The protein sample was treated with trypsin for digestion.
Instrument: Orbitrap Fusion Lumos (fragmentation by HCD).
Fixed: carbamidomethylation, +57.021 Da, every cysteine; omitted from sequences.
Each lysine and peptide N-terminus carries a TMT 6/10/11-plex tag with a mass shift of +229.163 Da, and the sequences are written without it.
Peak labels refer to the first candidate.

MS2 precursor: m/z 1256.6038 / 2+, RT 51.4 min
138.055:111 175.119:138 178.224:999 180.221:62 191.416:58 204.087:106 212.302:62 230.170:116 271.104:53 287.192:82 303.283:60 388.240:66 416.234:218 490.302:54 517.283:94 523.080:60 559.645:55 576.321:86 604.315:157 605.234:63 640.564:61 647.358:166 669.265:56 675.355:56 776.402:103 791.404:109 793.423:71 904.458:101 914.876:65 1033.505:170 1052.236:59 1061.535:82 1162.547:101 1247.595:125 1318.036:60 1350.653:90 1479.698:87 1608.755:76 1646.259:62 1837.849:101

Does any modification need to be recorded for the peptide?
No, none.

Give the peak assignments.
y1 (175.119), y8 (791.404), y11 (1061.535), y14 (1350.653), y15 (1479.698), y16 (1608.755), y18 (1837.849), b1 (287.192), b2 (416.234), b3 (517.283), b4 (604.315), b5 (675.355), b6 (776.402), b7 (904.458), b8 (1033.505), b9 (1162.547), a2 (388.240), a4 (576.321), a5 (647.358), p-18^2 (1247.595), whole tag (230.170)

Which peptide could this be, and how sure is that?
1. GETSATQEETSTAQAGTSTAQAR, 99%

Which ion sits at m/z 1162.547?
The peak at m/z 1162.547 is assigned to b9, which represents the first 9 residues (GETSATQEE), charge 1+.